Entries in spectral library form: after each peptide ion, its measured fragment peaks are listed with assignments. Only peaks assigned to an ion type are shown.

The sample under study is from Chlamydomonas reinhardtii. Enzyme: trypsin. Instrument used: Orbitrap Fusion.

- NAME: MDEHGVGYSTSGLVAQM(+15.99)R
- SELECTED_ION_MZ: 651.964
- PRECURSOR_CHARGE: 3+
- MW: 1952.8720
#MZ	rel_int	Ion
136.08	0.212	immonium Y
175.12	0.114	y1
258.14	0.121	SGL internal
310.66	0.162	y5^2
367.20	0.091	y6^2
386.21	0.087	y3-CH4SO
450.21	0.264	y3
457.25	0.494	y4-CH4SO
479.69	0.094	b9-H2O^2
488.69	0.082	b9^2
521.25	1.000	y4
556.32	0.597	y5-CH4SO
573.73	0.117	b11-H2O^2
620.32	0.790	y5
669.27	0.216	b6
726.29	0.193	b7
726.42	0.201	y7-CH4SO
733.40	0.083	y6
790.42	0.235	y7
813.46	0.195	y8-CH4SO
859.45	0.357	y8-H2O
877.46	0.191	y8
889.35	0.224	b8
1221.48	0.183	b12
1334.57	0.112	b13
ID confidence: 99%

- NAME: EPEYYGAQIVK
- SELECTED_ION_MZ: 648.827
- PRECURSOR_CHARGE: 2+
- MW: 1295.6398
#MZ	rel_int	Ion
102.05	0.065	a1
129.10	0.070	y1-H2O
130.09	0.119	y1-NH3
136.08	0.310	immonium Y
147.11	0.235	y1
199.11	0.094	a2
209.09	0.159	b2-H2O
227.10	0.093	b2
246.18	0.062	y2
338.13	0.563	b3-H2O
359.27	0.068	y3
370.21	0.062	GAQI internal
487.32	0.064	y4
501.20	0.281	b4-H2O
558.36	0.069	y5
615.38	1.000	y6
778.44	0.606	y7
941.51	0.201	y8
1070.55	0.131	y9
ID confidence: 99%

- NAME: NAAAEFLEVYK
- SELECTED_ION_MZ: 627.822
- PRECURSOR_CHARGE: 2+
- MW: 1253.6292
#MZ	rel_int	Ion
120.08	0.122	immonium F
129.10	0.097	y1-H2O
136.08	0.095	immonium Y
158.09	0.669	a2
169.06	0.141	b2-NH3
186.09	1.000	b2
239.11	0.089	b3-H2O
240.10	0.146	b3-NH3
257.12	0.499	b3
310.18	0.222	y2
328.16	0.167	b4
390.20	0.159	EFL internal
409.24	0.292	y3
538.29	0.203	y4
651.37	0.130	y5
798.44	0.409	y6
909.47	0.084	y7-H2O
927.48	0.415	y7
998.52	0.769	y8
1069.55	0.681	y9
ID confidence: 99%

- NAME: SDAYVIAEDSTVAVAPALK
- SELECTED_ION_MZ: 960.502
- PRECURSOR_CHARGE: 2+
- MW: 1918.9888
#MZ	rel_int	Ion
136.08	0.221	immonium Y
147.11	0.049	y1
169.10	0.142	AP internal
185.16	0.035	VI-CO internal
203.07	0.131	b2
207.11	0.071	AY-CO internal
213.16	0.046	VI internal
235.11	0.122	AY internal
235.14	0.062	YV-CO internal
240.13	0.052	APA internal
260.20	0.124	y2
263.14	0.051	YV internal
274.10	0.738	b3
282.18	0.120	PAL internal
334.18	0.136	AYV internal
350.14	0.122	DAY internal
353.22	0.052	APAL internal
409.17	0.302	a4
410.27	0.038	y4-H2O
419.15	0.046	b4-H2O
428.29	1.000	y4
437.17	0.558	b4
499.32	0.720	y5
508.24	0.189	a5
518.22	0.068	b5-H2O
536.23	0.430	b5
598.39	0.137	y6
649.31	0.052	b6
669.43	0.335	y7
768.50	0.130	y8
956.57	0.152	y10
1071.60	0.193	y11
1200.65	0.229	y12
1271.68	0.549	y13
1384.77	0.313	y14
1483.83	0.123	y15
ID confidence: 99%

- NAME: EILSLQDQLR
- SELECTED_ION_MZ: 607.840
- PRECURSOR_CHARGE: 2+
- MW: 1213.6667
#MZ	rel_int	Ion
175.12	0.177	y1
215.14	0.616	a2
225.12	0.122	b2-H2O
243.13	0.429	b2
338.21	0.117	b3-H2O
416.26	0.118	y3
425.24	0.128	b4-H2O
486.78	0.143	y8^2
531.29	0.295	y4
659.35	0.433	y5
772.43	0.482	y6
859.46	1.000	y7
972.55	0.720	y8
ID confidence: 99%

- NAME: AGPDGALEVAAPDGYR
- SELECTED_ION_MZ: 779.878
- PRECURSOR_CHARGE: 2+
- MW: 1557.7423
#MZ	rel_int	Ion
127.09	0.025	GP-CO internal
155.08	0.028	GP internal
175.12	0.101	y1
213.09	0.313	PD internal
226.12	0.031	b3
242.15	0.031	GAL internal
243.13	0.026	LE internal
244.09	0.027	DGA internal
270.11	0.350	GPD internal
313.15	0.046	a4
323.13	0.119	b4-H2O
327.13	0.041	GPDG internal
341.15	0.316	b4
370.17	0.039	a5
380.16	0.124	b5-H2O
395.20	0.716	y3
398.17	0.125	b5
441.21	0.039	a6
451.19	0.172	b6-H2O
454.23	0.046	PDGAL internal
469.20	0.220	b6
537.27	0.103	y10-NH3^2
554.30	0.084	a7
564.28	0.104	b7-H2O
582.29	0.106	b7
590.26	0.114	y5-NH3
607.28	0.541	y5
678.32	0.480	y6
693.32	0.032	b8-H2O
715.85	0.042	y14^2
749.36	0.962	y7
810.40	0.034	b9
848.42	0.852	y8
959.46	0.038	y9-H2O
977.47	1.000	y9
1090.55	0.963	y10
1161.59	0.257	y11
1218.61	0.346	y12
1333.63	0.139	y13
ID confidence: 99%